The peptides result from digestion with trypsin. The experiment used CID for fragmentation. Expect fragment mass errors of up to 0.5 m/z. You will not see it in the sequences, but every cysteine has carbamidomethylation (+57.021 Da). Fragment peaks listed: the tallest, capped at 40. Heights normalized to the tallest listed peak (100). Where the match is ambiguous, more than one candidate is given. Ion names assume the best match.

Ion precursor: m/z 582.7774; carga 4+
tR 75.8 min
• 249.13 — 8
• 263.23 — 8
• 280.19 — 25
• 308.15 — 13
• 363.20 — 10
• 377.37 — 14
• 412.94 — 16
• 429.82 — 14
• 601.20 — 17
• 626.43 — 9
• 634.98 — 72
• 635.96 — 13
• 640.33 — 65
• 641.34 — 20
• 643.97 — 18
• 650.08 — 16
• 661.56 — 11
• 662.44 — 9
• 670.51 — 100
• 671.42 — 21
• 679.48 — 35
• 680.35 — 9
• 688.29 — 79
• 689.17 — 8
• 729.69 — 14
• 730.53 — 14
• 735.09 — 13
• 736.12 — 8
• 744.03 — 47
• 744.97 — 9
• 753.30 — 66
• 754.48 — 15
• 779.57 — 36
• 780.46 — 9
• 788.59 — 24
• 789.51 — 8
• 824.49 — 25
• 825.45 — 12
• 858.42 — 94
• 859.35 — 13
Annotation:
- 249.13: b2-H2O
- 263.23: y4++
- 363.20: b3-H2O
- 377.37: y6++
- 412.94: y7++
- 601.20: y15+++ or a5
- 640.33: y5
- 641.34: y5 iso1
- 670.51: b11-H2O++
- 679.48: b11++
- 688.29: y17+++
- 744.03: b12-H2O++
- 753.30: y6
- 754.48: y6 iso1
- 779.57: b13-H2O++
- 788.59: b13++
- 824.49: y7
- 825.45: y7 iso1
Assignment: EHNFTREEQDAFAIDSYKK, firm
Modified residues: none; Theoretical neutral mass: 2327.0818 Da; Matched intensity: 59%; Backbone bonds with an ion: 6 of 18; Source protein: Acetyl-CoA acetyltransferase (B9G79_08670, A0A1Z3N832); Position in protein: 167-185